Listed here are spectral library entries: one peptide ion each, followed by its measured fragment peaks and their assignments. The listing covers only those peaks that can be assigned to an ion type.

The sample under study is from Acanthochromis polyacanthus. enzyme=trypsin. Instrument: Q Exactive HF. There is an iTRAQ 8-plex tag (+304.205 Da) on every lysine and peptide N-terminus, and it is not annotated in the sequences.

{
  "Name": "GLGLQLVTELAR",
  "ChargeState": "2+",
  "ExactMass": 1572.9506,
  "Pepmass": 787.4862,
  "x": [101.071,112.087,158.093,175.119,305.210,359.238,362.231,447.322,475.316,532.338,589.331,688.408,773.477,801.478,929.550,985.620,1099.653,1212.725],
  "i": [9,17,6,100,39,17,59,21,24,23,7,6,24,7,8,6,32,18],
  "assignment": ["immonium Q","immonium R-NH3","y1-NH3","y1","cleaved tag","y3","b1","a2","b2","b3","y5","y6","b5","y7","y8","b7","y10","y11"]
}
ID confidence: probable, 90%

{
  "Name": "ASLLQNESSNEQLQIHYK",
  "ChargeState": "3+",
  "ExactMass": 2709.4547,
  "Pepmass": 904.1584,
  "x": [101.071,102.055,110.072,136.076,214.155,242.150,244.092,301.129,305.210,376.249,418.157,445.269,451.316,463.278,548.368,558.354,576.361,614.379,689.446,751.438,817.510,864.521,931.551,992.592,1060.590,1105.659,1147.624,1477.720],
  "i": [26,16,95,51,10,18,21,13,47,71,10,12,100,35,14,19,47,93,55,98,45,39,20,19,24,17,14,12],
  "assignment": ["immonium Q","immonium E","immonium H","immonium Y","internal LQ-CO","internal LQ","internal NE","internal HY","cleaved tag","b1","internal NESS","b2-H2O","y1","b2","a3","b3-H2O","b3","y2","b4","y3","b5","y4","b6","y5","b7","y6","b8","b11"]
}
ID confidence: confident, 99%

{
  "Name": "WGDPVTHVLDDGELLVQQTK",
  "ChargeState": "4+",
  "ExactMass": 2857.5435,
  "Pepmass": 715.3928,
  "x": [101.071,110.072,305.211,395.736,451.316,491.294,552.365,662.411,680.422,770.394,790.468,791.458,808.482,859.456,863.419,907.540,919.960,960.517,1097.560,1196.643,1204.631],
  "i": [30,63,34,11,100,20,74,11,38,7,10,35,29,16,40,10,17,19,11,5,11],
  "assignment": ["immonium Q","immonium H","cleaved tag","y4-H2O 2+","y1","b1","y2","y3-H2O","y3","b11 2+","y4-H2O","y4-NH3","y4","b5","b13 2+","y5","b14 2+","b6","b7","b8","b19 2+"]
}
ID confidence: confident, 99%

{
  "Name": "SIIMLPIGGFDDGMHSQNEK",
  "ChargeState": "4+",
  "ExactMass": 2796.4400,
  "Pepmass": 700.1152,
  "x": [101.071,104.053,110.072,183.149,211.144,268.166,305.211,392.243,451.315,477.333,487.315,505.326,580.357,590.417,618.410,694.399,721.457,749.450,822.459,834.538,862.536,863.385,909.490,968.464,1046.550],
  "i": [2,39,30,77,17,11,17,22,35,8,9,52,6,9,100,9,7,78,6,3,29,7,21,2,10],
  "assignment": ["immonium Q","immonium M","immonium H","internal LP-CO","internal LP","internal PIG","cleaved tag","b1","y1","a2","b2-H2O","b2","y2","a3","b3","y3","a4","b4","y4","a5","b5","y13 2+","y5","y15 2+","y6"]
}
ID confidence: confident, 99%

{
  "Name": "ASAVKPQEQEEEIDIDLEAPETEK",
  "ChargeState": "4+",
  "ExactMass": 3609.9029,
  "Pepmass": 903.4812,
  "x": [102.055,141.104,169.097,199.108,201.124,227.103,229.118,243.134,305.210,310.140,328.150,344.144,358.161,376.247,445.254,451.316,454.254,463.281,483.218,489.773,533.345,534.324,562.351,580.358,612.263,633.385,645.901,681.407,710.425,741.302,774.450,792.437,810.449,838.972,889.496,907.502,968.017,978.539,1024.558,1065.683,1082.073,1107.583,1196.133],
  "i": [7,6,4,18,27,26,25,12,13,4,8,11,9,19,12,37,42,5,4,9,67,11,4,16,4,17,5,36,7,5,8,4,13,9,6,100,30,19,11,21,32,8,23],
  "assignment": ["immonium E","internal AP-CO","internal AP","internal PE-CO","internal ID-CO","internal PE","internal ID","internal EI","cleaved tag","internal PET-H2O","internal PET","internal DID","internal EID","b1","y5-H2O 2+","y1","y5 2+","b2","internal PQEQ","y6 2+","b5 2+","b3","y2-H2O","y2","internal PQEQE","b4","b7 2+","y3","b8 2+","internal PQEQEE","b9 2+","y4-H2O","y4","b10 2+","y5-H2O","y5","b12 2+","y6","b13 2+","b5","b14 2+","y7","b16 2+"]
}
ID confidence: confident, 99%